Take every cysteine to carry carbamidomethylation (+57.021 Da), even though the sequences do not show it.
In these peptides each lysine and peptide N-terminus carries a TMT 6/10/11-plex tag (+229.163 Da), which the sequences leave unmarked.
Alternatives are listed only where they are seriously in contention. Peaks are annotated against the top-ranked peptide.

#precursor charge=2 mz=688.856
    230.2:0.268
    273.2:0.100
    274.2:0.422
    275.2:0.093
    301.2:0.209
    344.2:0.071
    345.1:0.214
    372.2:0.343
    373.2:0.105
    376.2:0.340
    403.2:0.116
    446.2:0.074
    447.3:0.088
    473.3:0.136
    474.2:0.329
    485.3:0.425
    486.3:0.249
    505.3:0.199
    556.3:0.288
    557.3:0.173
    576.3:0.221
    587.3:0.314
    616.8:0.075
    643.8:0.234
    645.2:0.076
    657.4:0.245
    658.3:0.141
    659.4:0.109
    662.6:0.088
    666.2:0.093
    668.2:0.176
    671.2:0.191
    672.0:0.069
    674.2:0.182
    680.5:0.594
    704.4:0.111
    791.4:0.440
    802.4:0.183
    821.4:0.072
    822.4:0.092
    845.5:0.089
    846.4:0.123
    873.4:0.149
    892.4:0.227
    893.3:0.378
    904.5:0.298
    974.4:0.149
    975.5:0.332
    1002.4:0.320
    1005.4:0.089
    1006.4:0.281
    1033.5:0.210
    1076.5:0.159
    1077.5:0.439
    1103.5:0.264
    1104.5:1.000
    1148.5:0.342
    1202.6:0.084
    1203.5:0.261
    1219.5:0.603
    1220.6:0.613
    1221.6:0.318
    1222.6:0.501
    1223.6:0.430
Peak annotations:
b3	485.3
y2	274.2
b2	372.2
b4	556.3
b8	1103.5
a5	657.4
y7	892.4
b1	301.2
y5-H2O	674.2
y9	1076.5
b7	974.4
y3	403.2
b2 isotope	373.2
a1	273.2
b6	845.5
y8	1005.4
b9	1202.6
y6	821.4
a2	344.2
Peptide: AAIAECEEVR
Conf.: 0.99
Mods: only the fixed ones; Molecular formula: C54[13C]4H98N15[15N]O20S; Calculated monoisotopic mass: 1375.6969 Da; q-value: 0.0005; Protein match: DNA-directed RNA polymerase II subunit GRINL1A (POLR2M, P0CAP2); Observed mass: 1375.697 Da; Residues whose order the peaks leave open: E5-C6

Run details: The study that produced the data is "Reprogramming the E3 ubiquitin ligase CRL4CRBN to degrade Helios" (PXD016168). Derived from Homo sapiens. Recorded for this sample: run type: fraction series; strain: Jurkat; material: cells; health: T-cell acute lymphoblastic leukemia cell line; time: 4 hours; tmt channels: vehicle (DMSO) x3, ALV1 1 µM, ALV2 1 µM; fraction: 2. Digest: trypsin. Fragmentation by CID; spectra measured on Orbitrap Fusion Lumos. Low-resolution MS/MS; allow 0.5 m/z on fragment masses.